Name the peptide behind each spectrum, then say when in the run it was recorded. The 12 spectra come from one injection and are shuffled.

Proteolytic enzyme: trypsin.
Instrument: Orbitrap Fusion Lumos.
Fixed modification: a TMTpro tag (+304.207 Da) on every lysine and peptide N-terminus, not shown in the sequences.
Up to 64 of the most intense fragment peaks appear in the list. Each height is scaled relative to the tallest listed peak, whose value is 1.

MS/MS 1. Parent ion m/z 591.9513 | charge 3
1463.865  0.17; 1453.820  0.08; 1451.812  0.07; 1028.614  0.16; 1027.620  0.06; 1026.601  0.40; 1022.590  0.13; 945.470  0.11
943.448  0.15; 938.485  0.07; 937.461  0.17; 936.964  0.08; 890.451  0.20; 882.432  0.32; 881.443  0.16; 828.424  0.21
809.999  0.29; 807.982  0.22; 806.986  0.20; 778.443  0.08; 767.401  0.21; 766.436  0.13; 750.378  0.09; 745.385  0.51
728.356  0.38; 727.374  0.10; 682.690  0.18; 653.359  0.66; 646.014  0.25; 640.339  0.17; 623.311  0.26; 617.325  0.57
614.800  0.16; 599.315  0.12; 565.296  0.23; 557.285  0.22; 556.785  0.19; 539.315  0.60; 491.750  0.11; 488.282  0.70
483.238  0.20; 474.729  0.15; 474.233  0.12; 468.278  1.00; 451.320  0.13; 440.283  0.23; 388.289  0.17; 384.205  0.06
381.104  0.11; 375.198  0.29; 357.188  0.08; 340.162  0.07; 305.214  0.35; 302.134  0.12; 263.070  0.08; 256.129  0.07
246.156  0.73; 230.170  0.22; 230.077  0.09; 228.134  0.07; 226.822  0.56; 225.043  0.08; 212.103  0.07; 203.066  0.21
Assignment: YANNDM(+15.99)QELEAR - 0.99
Annotation:
b1+: 468.278
y2+: 246.156
y4+: 488.282
b3+: 653.359
b2+: 539.315
y5+: 617.325
y6+: 745.385
y6-NH3+: 728.356
whole tag: 305.214
b5+: 882.432
y3+: 375.198
a1+: 440.283
y7-CH4SO+: 828.424
b4+: 767.401
y8-CH4SO+: 943.448
y5-H2O+: 599.315
y6-H2O+: 727.374
internal ND: 230.077
b4-NH3+: 750.378
internal DM(+15.99): 263.070
y3-H2O+: 357.188
Recorded at 40.7 min

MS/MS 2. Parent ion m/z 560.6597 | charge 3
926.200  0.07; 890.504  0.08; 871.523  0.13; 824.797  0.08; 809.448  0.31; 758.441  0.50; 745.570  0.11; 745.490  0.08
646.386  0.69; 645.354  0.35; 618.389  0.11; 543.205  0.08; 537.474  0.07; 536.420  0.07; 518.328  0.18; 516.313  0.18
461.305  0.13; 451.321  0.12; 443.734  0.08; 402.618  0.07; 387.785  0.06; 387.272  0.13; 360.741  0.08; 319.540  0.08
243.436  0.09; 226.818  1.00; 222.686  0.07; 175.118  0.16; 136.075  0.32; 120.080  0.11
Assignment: GVGQYLLEEVLR - 0.99
Annotation:
b4+: 646.386
y6+: 758.441
y5+: 645.354
immonium Y: 136.075
b5+: 809.448
y4+: 516.313
b3+: 518.328
y1+: 175.118
b2+: 461.305
y3+: 387.272
y7+: 871.523
a4+: 618.389
Recorded at 90.3 min

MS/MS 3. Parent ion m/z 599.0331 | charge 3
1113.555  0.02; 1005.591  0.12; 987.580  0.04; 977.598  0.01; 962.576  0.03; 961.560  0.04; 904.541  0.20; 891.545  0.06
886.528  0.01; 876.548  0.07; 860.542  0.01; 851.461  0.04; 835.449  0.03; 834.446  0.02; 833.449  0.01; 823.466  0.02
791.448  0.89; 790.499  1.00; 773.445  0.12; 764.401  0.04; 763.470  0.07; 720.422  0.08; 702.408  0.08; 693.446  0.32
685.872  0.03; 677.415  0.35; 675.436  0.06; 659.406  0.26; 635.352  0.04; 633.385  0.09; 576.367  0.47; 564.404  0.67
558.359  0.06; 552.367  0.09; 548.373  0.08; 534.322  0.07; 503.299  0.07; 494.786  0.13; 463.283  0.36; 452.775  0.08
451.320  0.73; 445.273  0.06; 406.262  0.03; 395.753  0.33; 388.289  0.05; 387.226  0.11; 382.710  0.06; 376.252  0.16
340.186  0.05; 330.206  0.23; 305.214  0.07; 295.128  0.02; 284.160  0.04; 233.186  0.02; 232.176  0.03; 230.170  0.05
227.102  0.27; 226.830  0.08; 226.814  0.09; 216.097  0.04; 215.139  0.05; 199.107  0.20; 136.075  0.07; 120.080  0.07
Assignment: ASLTNLTPELK - 0.99
Annotation:
y4+: 790.499
y1+: 451.320
y2+: 564.404
b3+: 576.367
b2+: 463.283
b4+: 677.415
y4++: 395.753
y3+: 693.446
internal PE: 227.102
b4-H2O+: 659.406
b6+: 904.541
internal TP: 199.107
b1+: 376.252
b7+: 1005.591
b5-H2O+: 773.445
a3+: 548.373
whole tag: 305.214
a6+: 876.548
y5+: 891.545
b3-H2O+: 558.359
b2-H2O+: 445.273
y3-H2O+: 675.436
internal LT: 215.139
internal PEL: 340.186
internal TN: 216.097
b7-H2O+: 987.580
b6-H2O+: 886.528
a7+: 977.598
Recorded at 74.1 min

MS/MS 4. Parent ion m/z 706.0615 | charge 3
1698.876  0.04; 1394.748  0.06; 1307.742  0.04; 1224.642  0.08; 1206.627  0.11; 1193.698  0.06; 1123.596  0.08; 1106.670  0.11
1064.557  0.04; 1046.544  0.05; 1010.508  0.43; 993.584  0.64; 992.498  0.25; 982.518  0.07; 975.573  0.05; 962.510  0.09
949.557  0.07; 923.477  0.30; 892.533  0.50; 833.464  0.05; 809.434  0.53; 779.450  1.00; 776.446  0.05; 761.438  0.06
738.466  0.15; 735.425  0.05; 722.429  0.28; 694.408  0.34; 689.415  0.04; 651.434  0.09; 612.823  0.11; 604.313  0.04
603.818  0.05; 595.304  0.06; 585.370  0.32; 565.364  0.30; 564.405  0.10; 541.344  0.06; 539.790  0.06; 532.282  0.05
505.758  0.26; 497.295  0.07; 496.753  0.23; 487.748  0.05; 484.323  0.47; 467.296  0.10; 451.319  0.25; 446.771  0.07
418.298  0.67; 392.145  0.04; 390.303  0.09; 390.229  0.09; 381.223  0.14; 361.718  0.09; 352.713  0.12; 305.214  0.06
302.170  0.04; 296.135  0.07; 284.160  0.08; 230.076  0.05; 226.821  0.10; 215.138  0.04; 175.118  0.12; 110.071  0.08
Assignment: IFEDNSLTIGHTPLVR - 0.99
Annotation:
y7+: 779.450
b1+: 418.298
y9+: 993.584
b4+: 809.434
y8+: 892.533
y4+: 484.323
b6+: 1010.508
b3+: 694.408
y5+: 585.370
b2+: 565.364
b5+: 923.477
y6+: 722.429
b6-H2O+: 992.498
y7-H2O++: 381.223
y1+: 175.118
y6-H2O++: 352.713
y10+: 1106.670
b8-H2O+: 1206.627
y4-NH3+: 467.296
y7++: 390.229
a1+: 390.303
y6++: 361.718
b8+: 1224.642
b7+: 1123.596
immonium H: 110.071
internal SLT-H2O: 284.160
internal GHT: 296.135
a6+: 982.518
y8++: 446.771
y9++: 497.295
y7-H2O+: 761.438
whole tag: 305.214
y11+: 1193.698
b10+: 1394.748
y9-H2O+: 975.573
internal DN: 230.076
y15+: 1698.876
internal LT: 215.138
y12+: 1307.742
internal FED: 392.145
internal SLT: 302.170
Further peaks fit a co-eluting peptide: IPSSSGETLSLSSLK [z=3] - y1+ 451.319, y2+ 564.405, y3+ 651.434, b4+ 689.415, y4+ 738.466, b5+ 776.446, b6+ 833.464, b7+ 962.510
Recorded at 77.1 min

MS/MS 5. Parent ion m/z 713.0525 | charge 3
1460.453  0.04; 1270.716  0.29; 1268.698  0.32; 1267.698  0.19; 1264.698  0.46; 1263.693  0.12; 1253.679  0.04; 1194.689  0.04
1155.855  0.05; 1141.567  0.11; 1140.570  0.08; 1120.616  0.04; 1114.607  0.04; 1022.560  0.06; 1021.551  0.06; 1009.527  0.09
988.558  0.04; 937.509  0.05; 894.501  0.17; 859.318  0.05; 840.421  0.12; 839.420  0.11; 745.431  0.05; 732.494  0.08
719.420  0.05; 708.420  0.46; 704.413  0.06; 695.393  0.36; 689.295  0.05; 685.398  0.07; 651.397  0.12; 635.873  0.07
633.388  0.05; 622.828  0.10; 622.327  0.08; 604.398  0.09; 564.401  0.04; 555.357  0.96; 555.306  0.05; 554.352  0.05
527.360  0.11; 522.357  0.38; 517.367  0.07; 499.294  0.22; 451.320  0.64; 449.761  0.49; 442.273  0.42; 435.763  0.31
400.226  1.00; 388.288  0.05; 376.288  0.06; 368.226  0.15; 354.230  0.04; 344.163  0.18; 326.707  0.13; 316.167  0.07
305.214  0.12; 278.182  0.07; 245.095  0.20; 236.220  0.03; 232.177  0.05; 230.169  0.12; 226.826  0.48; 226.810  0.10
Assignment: HIPM(+15.99)VVMDWGEAK - 0.99
Annotation:
b4++: 400.226
b2+: 555.357
y1+: 451.320
b5++: 449.761
y4+: 708.420
b1+: 442.273
y2+: 522.357
b6++: 499.294
internal PM(+15.99): 245.095
internal PM(+15.99)V: 344.163
y5+: 894.501
b3++: 326.707
y3+: 651.397
whole tag: 305.214
y7+ isotope: 1141.567
a2+: 527.360
b8++ isotope: 622.828
y6+: 1009.527
b8++: 622.327
y7+: 1140.570
b2++: 278.182
internal PM(+15.99)VVMD: 689.295
y3-H2O+: 633.388
Recorded at 75.5 min

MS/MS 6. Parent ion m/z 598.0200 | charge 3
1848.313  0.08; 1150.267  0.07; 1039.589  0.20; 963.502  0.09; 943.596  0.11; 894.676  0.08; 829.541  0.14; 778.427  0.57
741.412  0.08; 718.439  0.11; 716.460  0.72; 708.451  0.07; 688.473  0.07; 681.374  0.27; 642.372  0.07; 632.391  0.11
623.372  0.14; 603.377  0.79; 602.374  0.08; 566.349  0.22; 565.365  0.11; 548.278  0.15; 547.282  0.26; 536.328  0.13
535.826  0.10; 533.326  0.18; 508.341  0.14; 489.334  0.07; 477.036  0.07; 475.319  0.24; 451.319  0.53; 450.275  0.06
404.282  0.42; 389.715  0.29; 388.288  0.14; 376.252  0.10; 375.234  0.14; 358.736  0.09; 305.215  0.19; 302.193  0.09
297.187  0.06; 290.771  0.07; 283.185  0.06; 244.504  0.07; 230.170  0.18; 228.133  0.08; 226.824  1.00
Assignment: VAQLLNAPDDK - 0.99
Annotation:
b3+: 603.377
b4+: 716.460
y4+: 778.427
y1+: 451.319
b1+: 404.282
y4++: 389.715
y3+: 681.374
b2+: 475.319
y2+: 566.349
whole tag: 305.215
b5+: 829.541
b6+: 943.596
y6+: 963.502
internal LN: 228.133
Recorded at 71.0 min

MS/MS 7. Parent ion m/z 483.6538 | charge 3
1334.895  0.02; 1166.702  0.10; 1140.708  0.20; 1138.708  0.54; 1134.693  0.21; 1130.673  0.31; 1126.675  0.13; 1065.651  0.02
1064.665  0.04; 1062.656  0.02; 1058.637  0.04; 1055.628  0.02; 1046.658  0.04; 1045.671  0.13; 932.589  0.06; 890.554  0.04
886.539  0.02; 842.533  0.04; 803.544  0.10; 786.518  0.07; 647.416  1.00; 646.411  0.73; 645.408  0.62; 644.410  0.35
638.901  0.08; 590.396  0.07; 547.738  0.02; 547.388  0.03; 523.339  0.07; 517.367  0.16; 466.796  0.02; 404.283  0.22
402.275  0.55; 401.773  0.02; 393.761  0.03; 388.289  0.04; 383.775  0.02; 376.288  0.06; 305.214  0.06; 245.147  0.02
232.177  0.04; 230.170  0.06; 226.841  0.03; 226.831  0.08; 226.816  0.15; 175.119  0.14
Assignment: VIEPVKR - 0.99
Annotation:
b3+: 646.411
y4++: 402.275
b1+: 404.283
b2+: 517.367
y1+: 175.119
y6+: 1045.671
y4+: 803.544
y2-NH3+: 590.396
y6++: 523.339
y4-NH3+: 786.518
whole tag: 305.214
a1+: 376.288
y5+: 932.589
b5+: 842.533
y4-NH3++: 393.761
y5++: 466.796
Recorded at 48.8 min

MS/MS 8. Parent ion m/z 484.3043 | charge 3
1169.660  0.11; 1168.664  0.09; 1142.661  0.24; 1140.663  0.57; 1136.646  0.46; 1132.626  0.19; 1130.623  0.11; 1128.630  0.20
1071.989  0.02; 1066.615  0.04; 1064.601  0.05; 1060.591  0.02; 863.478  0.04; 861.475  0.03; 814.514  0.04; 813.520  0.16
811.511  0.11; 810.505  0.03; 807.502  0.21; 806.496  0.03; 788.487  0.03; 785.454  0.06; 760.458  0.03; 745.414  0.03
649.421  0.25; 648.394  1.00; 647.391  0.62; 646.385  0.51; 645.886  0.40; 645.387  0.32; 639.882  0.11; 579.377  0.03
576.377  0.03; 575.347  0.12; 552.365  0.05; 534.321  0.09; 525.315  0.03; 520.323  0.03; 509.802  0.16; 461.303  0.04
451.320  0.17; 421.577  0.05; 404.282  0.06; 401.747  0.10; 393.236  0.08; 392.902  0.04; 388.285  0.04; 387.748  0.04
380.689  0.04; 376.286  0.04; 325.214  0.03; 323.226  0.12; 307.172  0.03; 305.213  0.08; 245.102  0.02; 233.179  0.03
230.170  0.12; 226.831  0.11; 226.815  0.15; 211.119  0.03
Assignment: VGNARPTK - 0.99
Annotation:
b4+: 646.385
y3+: 649.421
y1+: 451.320
b3+: 575.347
b5++: 401.747
whole tag: 305.213
b5-NH3++: 393.236
b5-NH3+: 785.454
b1+: 404.282
y2+: 552.365
a1+: 376.286
b2+: 461.303
y4-NH3+: 788.487
y3++: 325.214
Recorded at 34.5 min

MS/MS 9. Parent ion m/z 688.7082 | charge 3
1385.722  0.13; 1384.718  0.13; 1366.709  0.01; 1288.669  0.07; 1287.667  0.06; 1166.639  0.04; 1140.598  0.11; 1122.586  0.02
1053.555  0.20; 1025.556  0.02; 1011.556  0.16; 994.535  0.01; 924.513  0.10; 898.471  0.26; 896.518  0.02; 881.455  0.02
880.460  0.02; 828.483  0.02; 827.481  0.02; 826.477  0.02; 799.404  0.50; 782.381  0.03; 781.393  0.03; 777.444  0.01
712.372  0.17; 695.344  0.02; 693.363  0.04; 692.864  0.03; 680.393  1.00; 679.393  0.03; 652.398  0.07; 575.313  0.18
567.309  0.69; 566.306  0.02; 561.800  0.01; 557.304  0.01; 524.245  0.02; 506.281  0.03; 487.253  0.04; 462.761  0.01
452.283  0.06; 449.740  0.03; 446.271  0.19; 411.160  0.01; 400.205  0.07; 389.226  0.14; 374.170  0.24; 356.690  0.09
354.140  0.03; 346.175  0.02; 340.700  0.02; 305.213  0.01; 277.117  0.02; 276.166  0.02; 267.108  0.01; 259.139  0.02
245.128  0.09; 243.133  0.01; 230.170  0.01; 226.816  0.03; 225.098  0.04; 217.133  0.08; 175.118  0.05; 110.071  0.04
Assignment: FDIPFELVSHEGLTR - 0.99
Annotation:
b3+: 680.393
b2+: 567.309
y7+: 799.404
y8+: 898.471
internal PFE: 374.170
b6+: 1053.555
y4+: 446.271
y5+: 575.313
y6+: 712.372
y9+: 1011.556
y12+ isotope: 1385.722
y12+: 1384.718
y10+: 1140.598
b5+: 924.513
y6++: 356.690
internal PF: 245.128
internal PF-CO: 217.133
a3+: 652.398
y7++: 400.205
y11+ isotope: 1288.669
y11+: 1287.667
b1+: 452.283
y1+: 175.118
b7+: 1166.639
immonium H: 110.071
internal IPFE: 487.253
y12++ isotope: 693.363
internal SH: 225.098
y7-NH3+: 782.381
internal SHE: 354.140
y7-H2O+: 781.393
y12++: 692.864
y9++: 506.281
y8++: 449.740
y10-H2O+: 1122.586
a5+: 896.518
internal FE: 277.117
y6-NH3+: 695.344
a6+: 1025.556
y2-NH3+: 259.139
y8-H2O+: 880.460
y2+: 276.166
internal HE: 267.108
b4+: 777.444
y5-H2O+: 557.304
whole tag: 305.213
internal EL: 243.133
internal SHEG: 411.160
y9-NH3+: 994.535
y10-H2O++: 561.800
y12-H2O+: 1366.709
Recorded at 86.8 min

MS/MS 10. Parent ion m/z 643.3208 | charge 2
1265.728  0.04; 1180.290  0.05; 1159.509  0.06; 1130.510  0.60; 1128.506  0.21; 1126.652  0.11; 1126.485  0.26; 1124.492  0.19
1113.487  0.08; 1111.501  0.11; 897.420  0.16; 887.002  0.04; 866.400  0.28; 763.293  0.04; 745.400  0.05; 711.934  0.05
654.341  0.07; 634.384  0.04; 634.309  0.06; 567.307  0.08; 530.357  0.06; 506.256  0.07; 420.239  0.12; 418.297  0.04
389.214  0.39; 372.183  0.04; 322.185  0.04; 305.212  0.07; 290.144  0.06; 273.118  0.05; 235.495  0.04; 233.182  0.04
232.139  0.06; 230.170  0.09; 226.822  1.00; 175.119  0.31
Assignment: DFSQDVDR - 0.99
Annotation:
y3+: 389.214
y1+: 175.119
y7+: 866.400
b5+: 897.420
b1+: 420.239
b7+: 1111.501
b2+: 567.307
whole tag: 305.212
b3+: 654.341
y2+: 290.144
parent-H2O++: 634.309
y2-NH3+: 273.118
y3-NH3+: 372.183
Recorded at 43.0 min

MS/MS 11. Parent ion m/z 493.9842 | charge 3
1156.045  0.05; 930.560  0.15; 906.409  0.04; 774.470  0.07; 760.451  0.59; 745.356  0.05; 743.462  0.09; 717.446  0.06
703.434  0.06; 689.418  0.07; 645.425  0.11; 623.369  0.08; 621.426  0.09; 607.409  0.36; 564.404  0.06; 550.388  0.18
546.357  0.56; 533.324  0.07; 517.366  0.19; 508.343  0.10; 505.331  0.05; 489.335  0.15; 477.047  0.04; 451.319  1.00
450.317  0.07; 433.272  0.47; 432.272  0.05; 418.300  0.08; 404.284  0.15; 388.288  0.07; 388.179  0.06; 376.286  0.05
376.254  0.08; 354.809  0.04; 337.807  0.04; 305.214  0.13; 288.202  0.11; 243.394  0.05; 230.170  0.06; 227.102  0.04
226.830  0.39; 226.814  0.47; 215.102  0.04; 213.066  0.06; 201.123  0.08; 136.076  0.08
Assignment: QLVDLGVK - 0.99
Annotation:
y1+: 451.319
b4+: 760.451
b2+: 546.357
b1+: 433.272
y3+: 607.409
y2+: 550.388
b6+: 930.560
whole tag: 305.214
b3+: 645.425
internal VD: 215.102
Recorded at 70.5 min

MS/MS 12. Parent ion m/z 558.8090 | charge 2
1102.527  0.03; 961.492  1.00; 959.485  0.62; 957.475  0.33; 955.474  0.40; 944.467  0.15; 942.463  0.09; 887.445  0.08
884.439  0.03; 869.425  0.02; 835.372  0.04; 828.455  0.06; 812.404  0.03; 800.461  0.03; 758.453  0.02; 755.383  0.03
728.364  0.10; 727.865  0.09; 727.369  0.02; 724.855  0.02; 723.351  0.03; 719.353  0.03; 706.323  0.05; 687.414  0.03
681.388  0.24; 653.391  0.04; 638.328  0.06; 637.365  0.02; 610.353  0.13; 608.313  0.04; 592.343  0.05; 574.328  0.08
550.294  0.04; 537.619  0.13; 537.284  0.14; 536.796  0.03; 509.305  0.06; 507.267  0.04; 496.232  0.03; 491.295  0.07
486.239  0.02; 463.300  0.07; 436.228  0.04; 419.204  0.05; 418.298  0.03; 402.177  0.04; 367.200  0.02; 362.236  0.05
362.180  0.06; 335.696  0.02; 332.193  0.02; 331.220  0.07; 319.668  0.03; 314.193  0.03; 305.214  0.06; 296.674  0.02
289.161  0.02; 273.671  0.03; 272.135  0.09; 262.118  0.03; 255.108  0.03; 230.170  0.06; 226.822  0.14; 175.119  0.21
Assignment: GFTAFNR - 0.99
Annotation:
b4+: 681.388
y1+: 175.119
b3+: 610.353
y2-NH3+: 272.135
b2-H2O+: 491.295
whole tag: 305.214
b2+: 509.305
b5+: 828.455
y3-NH3+: 419.204
b1+: 362.236
b3-H2O+: 592.343
parent-NH3++: 550.294
y5+: 608.313
y3+: 436.228
a4+: 653.391
y4+: 507.267
a5+: 800.461
y6+: 755.383
y2+: 289.161
Recorded at 55.2 min